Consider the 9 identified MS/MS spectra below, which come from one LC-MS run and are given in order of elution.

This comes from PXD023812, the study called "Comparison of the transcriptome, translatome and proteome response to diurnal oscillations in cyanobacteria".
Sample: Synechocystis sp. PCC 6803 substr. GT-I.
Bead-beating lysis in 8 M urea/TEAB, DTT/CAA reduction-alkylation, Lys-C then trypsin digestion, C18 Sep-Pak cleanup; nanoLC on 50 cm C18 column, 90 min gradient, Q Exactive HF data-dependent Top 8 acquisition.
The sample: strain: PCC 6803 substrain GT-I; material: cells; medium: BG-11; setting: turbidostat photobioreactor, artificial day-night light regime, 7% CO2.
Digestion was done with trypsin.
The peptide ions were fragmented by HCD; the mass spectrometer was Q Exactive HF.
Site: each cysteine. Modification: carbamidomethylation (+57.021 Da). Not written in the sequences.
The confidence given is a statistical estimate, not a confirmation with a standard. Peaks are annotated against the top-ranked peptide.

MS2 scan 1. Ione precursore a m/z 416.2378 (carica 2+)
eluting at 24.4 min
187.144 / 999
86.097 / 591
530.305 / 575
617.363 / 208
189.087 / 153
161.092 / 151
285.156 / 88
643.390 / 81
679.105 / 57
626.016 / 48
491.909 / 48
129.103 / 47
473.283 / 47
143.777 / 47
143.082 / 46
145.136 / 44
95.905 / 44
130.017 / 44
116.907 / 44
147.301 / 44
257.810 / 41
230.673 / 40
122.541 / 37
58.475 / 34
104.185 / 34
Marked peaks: Imm-L/I at 86.097, a_2 at 161.092, b_2 at 189.087, y_4 at 473.283, y_5 at 530.305, y_6 at 643.390
Top hit: STIGALNR (90%)
PTMs: none

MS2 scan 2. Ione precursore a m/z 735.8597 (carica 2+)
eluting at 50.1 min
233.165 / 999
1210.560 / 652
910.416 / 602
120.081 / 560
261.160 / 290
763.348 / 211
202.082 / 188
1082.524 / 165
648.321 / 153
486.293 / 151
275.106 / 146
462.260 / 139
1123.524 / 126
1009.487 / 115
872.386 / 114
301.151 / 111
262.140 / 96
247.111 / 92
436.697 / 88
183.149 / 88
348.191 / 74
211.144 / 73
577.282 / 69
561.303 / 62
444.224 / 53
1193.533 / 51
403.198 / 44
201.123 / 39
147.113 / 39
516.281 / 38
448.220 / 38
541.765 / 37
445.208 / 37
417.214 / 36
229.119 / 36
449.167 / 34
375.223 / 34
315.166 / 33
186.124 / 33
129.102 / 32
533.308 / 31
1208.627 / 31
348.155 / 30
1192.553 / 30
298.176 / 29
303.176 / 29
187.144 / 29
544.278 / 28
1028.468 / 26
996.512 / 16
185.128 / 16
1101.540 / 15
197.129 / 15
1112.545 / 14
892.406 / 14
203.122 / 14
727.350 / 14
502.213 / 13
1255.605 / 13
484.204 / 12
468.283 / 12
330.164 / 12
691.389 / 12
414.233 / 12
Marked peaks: Imm-F at 120.081, y_1-H2O at 129.102, y_1 at 147.113, internal-IS at 201.123, internal-SN at 202.082, internal-LD at 229.119, a_2 at 233.165, b_2 at 261.160, y_2 at 262.140, internal-SNV at 301.151, internal-ISN at 315.166, b_3 at 348.191, y_3 at 375.223, internal-ISNV at 414.233, b_4-H2O at 444.224, b_4-NH3 at 445.208, internal-SNVF at 448.220, internal-FDAD at 449.167, y_4 at 462.260, a_5 at 533.308, b_5-NH3 at 544.278, b_5 at 561.303, y_5 at 577.282, y_6 at 648.321, p-NH3++ at 727.350, y_7 at 763.348, y_8-H2O at 892.406, y_8 at 910.416, y_9 at 1009.487, y_10 at 1123.524, b_11-NH3 at 1192.553, y_11-NH3 at 1193.533, y_11 at 1210.560
Top hit: FISNVFDADSLDK (99%)
PTMs: none

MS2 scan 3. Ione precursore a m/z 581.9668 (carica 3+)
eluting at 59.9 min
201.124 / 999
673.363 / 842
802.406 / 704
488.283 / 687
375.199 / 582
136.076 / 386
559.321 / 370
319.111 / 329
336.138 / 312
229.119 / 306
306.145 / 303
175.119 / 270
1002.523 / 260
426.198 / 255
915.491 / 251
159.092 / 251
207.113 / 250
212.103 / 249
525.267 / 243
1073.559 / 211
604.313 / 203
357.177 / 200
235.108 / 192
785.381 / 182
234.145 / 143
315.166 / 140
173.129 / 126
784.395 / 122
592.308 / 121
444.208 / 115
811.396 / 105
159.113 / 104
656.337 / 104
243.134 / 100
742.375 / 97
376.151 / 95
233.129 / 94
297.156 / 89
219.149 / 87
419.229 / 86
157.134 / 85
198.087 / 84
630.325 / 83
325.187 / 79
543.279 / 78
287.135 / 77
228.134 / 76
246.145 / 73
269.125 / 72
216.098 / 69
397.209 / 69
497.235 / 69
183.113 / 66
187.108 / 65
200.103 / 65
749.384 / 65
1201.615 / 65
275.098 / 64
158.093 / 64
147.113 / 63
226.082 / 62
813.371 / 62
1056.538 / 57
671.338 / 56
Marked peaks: y_1-NH3 at 158.093, internal-SV-CO at 159.113, y_1 at 175.119, internal-SV at 187.108, internal-QS-H2O at 198.087, internal-QA at 200.103, a_2 at 201.124, internal-QS at 216.098, internal-VQ at 228.134, b_2 at 229.119, internal-LE at 243.134, y_2-NH3 at 287.135, internal-QSV-H2O at 297.156, internal-QSV at 315.166, b_3 at 357.177, y_3 at 375.199, b_4-H2O at 426.198, b_4 at 444.208, y_4 at 488.283, b_5-H2O at 525.267, b_5 at 543.279, y_5 at 559.321, y_11-H2O++ at 592.308, y_6-NH3 at 656.337, b_6 at 671.338, y_6 at 673.363, b_7 at 742.375, y_14-H2O++ at 749.384, y_7-H2O at 784.395, y_7-NH3 at 785.381, y_7 at 802.406, b_8-H2O at 811.396, y_8 at 915.491, y_9 at 1002.523, y_10-NH3 at 1056.538, y_10 at 1073.559, y_11 at 1201.615
Top hit: DLQSVQASLENALAER (99%)
PTMs: none

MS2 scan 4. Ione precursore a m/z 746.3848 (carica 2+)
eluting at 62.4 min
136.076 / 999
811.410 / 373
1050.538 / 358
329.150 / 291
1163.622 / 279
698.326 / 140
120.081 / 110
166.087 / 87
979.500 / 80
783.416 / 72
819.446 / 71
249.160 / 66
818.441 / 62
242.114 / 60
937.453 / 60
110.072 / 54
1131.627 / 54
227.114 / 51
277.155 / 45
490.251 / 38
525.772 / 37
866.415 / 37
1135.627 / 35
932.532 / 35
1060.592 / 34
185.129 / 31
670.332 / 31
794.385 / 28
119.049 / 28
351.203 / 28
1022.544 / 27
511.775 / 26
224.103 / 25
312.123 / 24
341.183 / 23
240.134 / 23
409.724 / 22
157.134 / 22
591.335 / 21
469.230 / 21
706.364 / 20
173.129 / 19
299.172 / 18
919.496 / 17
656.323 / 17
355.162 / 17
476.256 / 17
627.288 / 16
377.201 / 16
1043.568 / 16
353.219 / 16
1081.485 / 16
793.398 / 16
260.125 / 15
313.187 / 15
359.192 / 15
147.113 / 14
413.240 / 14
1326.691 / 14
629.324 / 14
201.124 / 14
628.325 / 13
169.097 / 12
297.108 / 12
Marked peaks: Imm-H at 110.072, Imm-F at 120.081, Imm-Y at 136.076, a_2 at 157.134, y_1 at 166.087, internal-PA at 169.097, b_2 at 185.129, internal-PAA at 240.134, internal-LY-CO at 249.160, internal-LY at 277.155, b_3 at 299.172, y_2 at 329.150, internal-LPAA at 353.219, b_9++ at 490.251, b_10++ at 525.772, a_6 at 670.332, b_6 at 698.326, a_7 at 783.416, b_7-H2O at 793.398, b_7-NH3 at 794.385, b_7 at 811.410, b_9 at 979.500, a_10 at 1022.544, b_10 at 1050.538, a_11 at 1135.627, b_11 at 1163.622, b_12 at 1326.691
Top hit: IANFDHLPAALYF (99%)
PTMs: none
Probable second peptide in the scan: ASTVAQIIDTLTEK [z=2] - y_1 at 147.113, b_3 at 260.125, b_4 at 359.192, y_3 at 377.201, y_5 at 591.335, y_6 at 706.364, y_7 at 819.446, y_8 at 932.532, y_9 at 1060.592, y_10 at 1131.627

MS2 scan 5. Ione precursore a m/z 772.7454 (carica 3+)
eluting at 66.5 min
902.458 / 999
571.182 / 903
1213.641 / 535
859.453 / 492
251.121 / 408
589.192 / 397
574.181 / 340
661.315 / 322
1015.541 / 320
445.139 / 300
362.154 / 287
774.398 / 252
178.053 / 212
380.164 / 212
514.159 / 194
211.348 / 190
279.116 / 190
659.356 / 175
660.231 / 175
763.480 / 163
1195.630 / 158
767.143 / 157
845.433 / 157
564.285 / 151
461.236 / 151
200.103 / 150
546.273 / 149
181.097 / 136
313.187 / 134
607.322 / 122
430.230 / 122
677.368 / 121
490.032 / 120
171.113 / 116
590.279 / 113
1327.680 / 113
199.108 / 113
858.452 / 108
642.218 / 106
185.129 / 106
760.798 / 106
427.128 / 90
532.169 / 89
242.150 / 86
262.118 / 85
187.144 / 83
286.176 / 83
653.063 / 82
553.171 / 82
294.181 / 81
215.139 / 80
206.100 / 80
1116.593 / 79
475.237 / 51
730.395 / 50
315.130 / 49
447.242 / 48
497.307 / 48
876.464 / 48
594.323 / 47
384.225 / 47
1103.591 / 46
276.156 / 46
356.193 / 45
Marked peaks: internal-IG at 171.113, internal-PT-H2O at 181.097, internal-IA at 185.129, internal-TI-CO at 187.144, internal-PT at 199.108, internal-AQ at 200.103, internal-TI at 215.139, internal-QL at 242.150, a_2 at 251.121, y_2 at 276.156, b_2 at 279.116, internal-TIA at 286.176, internal-LAQ at 313.187, internal-AEN at 315.130, internal-QLN at 356.193, b_3-H2O at 362.154, b_3 at 380.164, internal-ALAQ at 384.225, y_4 at 461.236, b_4-H2O at 475.237, b_5-H2O at 546.273, b_5 at 564.285, y_5 at 590.279, y_12++ at 607.322, b_6-H2O at 659.356, y_6 at 661.315, b_6 at 677.368, b_7-H2O at 730.395, y_7 at 774.398, y_8 at 845.433, b_8-H2O at 858.452, b_8 at 876.464, y_9 at 902.458, y_10 at 1015.541, b_10 at 1103.591, y_11 at 1116.593, y_12-H2O at 1195.630, y_12 at 1213.641, y_13 at 1327.680
Top hit: MFTIALAQLNPTIGAIAENAEK (99%)
PTMs: none

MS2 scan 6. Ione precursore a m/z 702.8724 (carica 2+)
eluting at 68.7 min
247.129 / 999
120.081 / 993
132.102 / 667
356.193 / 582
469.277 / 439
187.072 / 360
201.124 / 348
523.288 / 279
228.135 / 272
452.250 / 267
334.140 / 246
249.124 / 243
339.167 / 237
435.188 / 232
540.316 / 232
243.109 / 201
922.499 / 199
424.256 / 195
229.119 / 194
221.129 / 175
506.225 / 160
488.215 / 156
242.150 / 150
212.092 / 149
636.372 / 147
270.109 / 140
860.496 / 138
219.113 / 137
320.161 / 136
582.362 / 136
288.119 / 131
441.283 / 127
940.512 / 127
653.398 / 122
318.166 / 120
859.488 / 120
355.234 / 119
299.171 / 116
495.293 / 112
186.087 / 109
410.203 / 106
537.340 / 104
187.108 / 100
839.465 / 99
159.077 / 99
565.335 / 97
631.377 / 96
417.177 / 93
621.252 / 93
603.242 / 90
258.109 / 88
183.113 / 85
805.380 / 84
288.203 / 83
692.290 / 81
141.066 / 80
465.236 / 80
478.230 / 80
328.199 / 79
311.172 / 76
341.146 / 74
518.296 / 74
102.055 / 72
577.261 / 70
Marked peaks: Imm-E at 102.055, Imm-F at 120.081, y_1 at 132.102, internal-GE-CO at 159.077, internal-NA at 186.087, internal-GE at 187.072, internal-FA at 219.113, internal-TF-CO at 221.129, b_2 at 228.135, y_2-H2O at 229.119, internal-AGL at 242.150, internal-NAG at 243.109, y_2 at 247.129, internal-TF at 249.124, internal-AGE at 258.109, internal-GET-H2O at 270.109, internal-GET at 288.119, b_3 at 299.171, y_3 at 318.166, internal-TFA at 320.161, a_4 at 328.199, internal-FAD at 334.140, b_4-NH3 at 339.167, internal-AGLL at 355.234, b_4 at 356.193, internal-GETF at 435.188, a_5 at 441.283, b_5-NH3 at 452.250, y_4 at 465.236, b_5 at 469.277, b_6-NH3 at 565.335, b_6 at 582.362, b_7-NH3 at 636.372, b_7 at 653.398, y_8-H2O at 805.380, b_9 at 839.465, b_10-H2O at 922.499, b_10 at 940.512
Top hit: INAGLLAGETFADL (98%)
PTMs: none

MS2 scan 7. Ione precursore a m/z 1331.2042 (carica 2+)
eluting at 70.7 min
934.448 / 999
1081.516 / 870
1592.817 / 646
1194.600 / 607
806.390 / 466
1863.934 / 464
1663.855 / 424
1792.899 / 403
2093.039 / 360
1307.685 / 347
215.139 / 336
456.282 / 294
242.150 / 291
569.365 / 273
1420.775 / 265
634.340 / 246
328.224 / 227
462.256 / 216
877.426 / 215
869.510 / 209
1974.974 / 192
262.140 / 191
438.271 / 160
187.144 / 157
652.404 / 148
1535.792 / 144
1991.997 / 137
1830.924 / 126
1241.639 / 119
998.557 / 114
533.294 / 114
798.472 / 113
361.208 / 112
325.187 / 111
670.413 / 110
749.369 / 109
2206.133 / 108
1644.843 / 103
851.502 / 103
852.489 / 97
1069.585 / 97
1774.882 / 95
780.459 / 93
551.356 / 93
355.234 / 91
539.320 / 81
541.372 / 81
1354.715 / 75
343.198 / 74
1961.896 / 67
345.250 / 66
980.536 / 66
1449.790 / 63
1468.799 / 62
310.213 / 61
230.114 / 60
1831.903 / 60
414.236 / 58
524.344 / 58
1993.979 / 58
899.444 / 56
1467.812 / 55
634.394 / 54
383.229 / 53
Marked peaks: a_2 at 187.144, b_2 at 215.139, internal-TQ at 230.114, internal-LQ at 242.150, y_2 at 262.140, b_3-H2O at 310.213, b_3 at 328.224, y_3-H2O at 343.198, internal-LLQ at 355.234, y_3 at 361.208, internal-LTQA at 414.236, b_4-H2O at 438.271, b_4 at 456.282, y_4 at 462.256, y_5 at 533.294, a_5 at 541.372, b_5-H2O at 551.356, b_5 at 569.365, y_6 at 634.340, b_6-H2O at 652.404, b_6 at 670.413, y_7 at 749.369, b_7-H2O at 780.459, b_7 at 798.472, y_8 at 806.390, b_8-H2O at 851.502, b_8-NH3 at 852.489, b_8 at 869.510, y_9 at 877.426, y_10 at 934.448, b_9-H2O at 980.536, b_9 at 998.557, b_10 at 1069.585, y_11 at 1081.516, y_12 at 1194.600, b_12 at 1241.639, y_13 at 1307.685, b_13 at 1354.715, y_14 at 1420.775, b_14-H2O at 1449.790, b_14 at 1467.812, y_15 at 1535.792, y_16 at 1592.817, y_17 at 1663.855, y_18-H2O at 1774.882, y_18 at 1792.899, y_19 at 1863.934, y_20-NH3 at 1974.974, y_20 at 1991.997, y_21 at 2093.039, y_22 at 2206.133
Top hit: TLLQLTQAEAGDLLLFGAGDTATVDK (99%)
PTMs: none

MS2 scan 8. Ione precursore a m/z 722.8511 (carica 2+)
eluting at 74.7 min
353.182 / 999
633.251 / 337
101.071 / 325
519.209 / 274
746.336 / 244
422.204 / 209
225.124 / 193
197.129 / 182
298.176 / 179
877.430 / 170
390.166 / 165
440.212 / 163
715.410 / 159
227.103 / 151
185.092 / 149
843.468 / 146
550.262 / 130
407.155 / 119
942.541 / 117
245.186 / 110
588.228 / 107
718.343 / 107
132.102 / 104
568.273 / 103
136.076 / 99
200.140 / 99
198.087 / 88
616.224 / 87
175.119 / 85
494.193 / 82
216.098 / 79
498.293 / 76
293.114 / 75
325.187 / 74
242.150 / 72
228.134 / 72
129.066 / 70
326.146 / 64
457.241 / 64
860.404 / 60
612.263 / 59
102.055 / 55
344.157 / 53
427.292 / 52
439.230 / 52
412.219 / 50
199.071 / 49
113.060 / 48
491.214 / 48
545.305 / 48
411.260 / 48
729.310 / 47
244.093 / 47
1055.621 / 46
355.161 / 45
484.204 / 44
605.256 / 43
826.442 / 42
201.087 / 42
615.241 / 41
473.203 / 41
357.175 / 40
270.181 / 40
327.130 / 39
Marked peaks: Imm-Q at 101.071, Imm-E at 102.055, y_1 at 132.102, Imm-Y at 136.076, a_2 at 197.129, b_2 at 225.124, y_2 at 245.186, a_3 at 325.187, internal-QSQ-H2O at 326.146, internal-QSQ at 344.157, b_3 at 353.182, internal-QPE at 355.161, internal-ENL at 357.175, internal-PEY at 390.166, internal-YEN at 407.155, a_4 at 412.219, b_4-H2O at 422.204, b_4 at 440.212, internal-LQSQ at 457.241, internal-PEYE at 519.209, b_5-H2O at 550.262, b_5 at 568.273, internal-PEYEN at 633.251, internal-PEYENL at 746.336, y_7-NH3 at 860.404, y_7 at 877.430
Top hit: [-17.0265]-QLQSQPEYENLL (99%)
PTMs: cyclisation to pyroglutamate on the N-terminus

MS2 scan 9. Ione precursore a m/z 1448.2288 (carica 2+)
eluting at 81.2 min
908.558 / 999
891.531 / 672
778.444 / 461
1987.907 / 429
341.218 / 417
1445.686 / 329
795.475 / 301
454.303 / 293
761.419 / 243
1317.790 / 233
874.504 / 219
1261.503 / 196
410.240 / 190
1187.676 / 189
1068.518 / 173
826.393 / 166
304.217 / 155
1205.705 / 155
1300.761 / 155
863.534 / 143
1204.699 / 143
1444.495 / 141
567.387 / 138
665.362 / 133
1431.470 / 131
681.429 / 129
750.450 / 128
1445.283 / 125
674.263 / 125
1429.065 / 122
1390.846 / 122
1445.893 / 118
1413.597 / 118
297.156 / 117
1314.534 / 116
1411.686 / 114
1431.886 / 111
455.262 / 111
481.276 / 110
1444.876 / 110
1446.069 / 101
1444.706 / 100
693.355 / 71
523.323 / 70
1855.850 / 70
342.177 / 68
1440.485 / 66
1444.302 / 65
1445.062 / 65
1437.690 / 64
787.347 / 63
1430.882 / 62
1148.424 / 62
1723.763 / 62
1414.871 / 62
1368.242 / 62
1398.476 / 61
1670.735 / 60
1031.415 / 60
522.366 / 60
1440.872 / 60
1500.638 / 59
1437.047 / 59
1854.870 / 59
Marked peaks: internal-PQA at 297.156, b_3 at 341.218, internal-LNN at 342.177, internal-LPQA at 410.240, b_4 at 454.303, internal-NLLN at 455.262, internal-PQAIA at 481.276, b_5 at 567.387, b_6 at 681.429, b_7-NH3 at 778.444, y_8-H2O at 787.347, b_7 at 795.475, b_8-NH3 at 891.531, b_8 at 908.558, y_10-H2O at 1031.415, b_11-NH3 at 1187.676, b_11 at 1204.699, b_11 isotope at 1205.705, b_12-NH3 at 1300.761, b_12 at 1317.790, y_19 at 1987.907
Top hit: ILNLLNNLPQAIATEDLEDDDSGLALD (90%)
PTMs: none